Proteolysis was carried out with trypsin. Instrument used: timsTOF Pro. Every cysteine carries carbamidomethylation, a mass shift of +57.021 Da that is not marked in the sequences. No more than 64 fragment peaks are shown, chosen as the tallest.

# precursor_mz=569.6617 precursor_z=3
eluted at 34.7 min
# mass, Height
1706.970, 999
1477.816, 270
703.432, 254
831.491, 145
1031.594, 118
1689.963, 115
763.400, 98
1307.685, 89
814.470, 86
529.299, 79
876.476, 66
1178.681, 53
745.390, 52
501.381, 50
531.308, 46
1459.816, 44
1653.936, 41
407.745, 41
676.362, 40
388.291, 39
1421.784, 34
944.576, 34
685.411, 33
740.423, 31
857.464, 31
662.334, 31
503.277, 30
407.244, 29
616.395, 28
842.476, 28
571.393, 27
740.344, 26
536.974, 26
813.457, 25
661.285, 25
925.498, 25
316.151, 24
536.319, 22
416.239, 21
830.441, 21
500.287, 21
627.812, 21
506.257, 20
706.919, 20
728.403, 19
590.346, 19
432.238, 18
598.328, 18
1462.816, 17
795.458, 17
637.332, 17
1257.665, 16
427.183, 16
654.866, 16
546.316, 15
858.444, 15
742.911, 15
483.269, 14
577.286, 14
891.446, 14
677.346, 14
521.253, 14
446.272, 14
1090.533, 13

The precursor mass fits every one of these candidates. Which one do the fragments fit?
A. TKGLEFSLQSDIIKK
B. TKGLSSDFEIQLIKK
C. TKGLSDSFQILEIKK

Final answer: A, TKGLEFSLQSDIIKK. The counts of b and y ions that match are 13 for A, 3 for B and 2 for C.

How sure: secure, 99%
Peak identities: y(3) at 388.291, y(4) at 501.381, y(5) at 616.395, y(6) at 703.432, y(7) at 831.491, y(8) at 944.576, y(9) at 1031.594, y(10) at 1178.681, y(13) at 1477.816, b(5) at 529.299, b(6) at 676.362, b(7) at 763.400, b(8) at 876.476, y(6)-H2O at 685.411, y(7)-NH3 at 814.470, y(7)-H2O(2+) at 407.244, y(7)-NH3(2+) at 407.745, y(13)-H2O at 1459.816, b(7)-H2O at 745.390, precursor at 1706.970, internal SDI at 316.151